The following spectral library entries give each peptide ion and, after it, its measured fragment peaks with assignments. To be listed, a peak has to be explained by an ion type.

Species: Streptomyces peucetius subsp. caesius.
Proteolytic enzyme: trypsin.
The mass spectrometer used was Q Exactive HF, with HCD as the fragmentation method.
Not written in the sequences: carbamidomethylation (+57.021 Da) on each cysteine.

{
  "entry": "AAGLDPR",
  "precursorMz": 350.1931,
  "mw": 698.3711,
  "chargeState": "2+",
  "MZ": [272.172,115.087,143.082,86.097,175.119,143.118,557.304,70.066,255.145,500.282,200.103,171.113,101.072,158.092,357.177,129.066,229.119],
  "int": [100,39,21,14,13,8,6,4,4,3,3,3,2,2,2,2,2],
  "label": ["y2","a2","b2","imm L/I","y1","internal GL-CO","y5","imm P","y2-NH3","y4","b3","internal GL","internal AG-CO","y1-NH3","internal AGLD","internal AG","internal LD"]
}
ID confidence: 95%